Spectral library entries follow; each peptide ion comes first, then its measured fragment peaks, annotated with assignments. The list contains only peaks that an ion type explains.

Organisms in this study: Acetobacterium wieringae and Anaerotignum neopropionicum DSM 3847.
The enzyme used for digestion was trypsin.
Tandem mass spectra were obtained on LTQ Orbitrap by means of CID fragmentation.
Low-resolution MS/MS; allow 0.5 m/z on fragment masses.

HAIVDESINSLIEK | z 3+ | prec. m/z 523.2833
<peaks>
258.1 63 y2-H2O
276.3 98 y2
294.1 97 a3
352.3 98 y6++
389.1 255 y3
408.8 138 y7++
424.2 421 b8-H2O++
433.1 273 b8++
481.2 65 b9-H2O++
490.3 252 b9++
533.9 61 b10++
637.8 99 b12-H2O++
647.1 327 b12++ or b6-H2O
703.3 999 y6
711.5 155 b13++
752.1 141 b7
816.4 165 y7
</peaks>
Probability correct: 99%

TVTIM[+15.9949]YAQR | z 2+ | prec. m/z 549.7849
<peaks>
173.2 67 a2
303.4 158 y2
449.8 397 y7++
537.3 191 y4
540.8 891 p-H2O++
684.4 812 y5
796.2 89 b7
797.6 171 y6
898.4 999 y7
</peaks>
Probability correct: 99%

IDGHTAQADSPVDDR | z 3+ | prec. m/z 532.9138
<peaks>
175.0 132 y1
290.1 404 y2
397.7 190 b8++
405.1 281 y3
423.1 151 b4
455.4 357 b9++
499.0 846 b10++
504.3 356 y4
601.6 999 y5
688.3 712 y6
702.9 130 b14-H2O++
742.7 225 y14++
909.3 297 b9
996.5 182 b10
</peaks>
Probability correct: 99%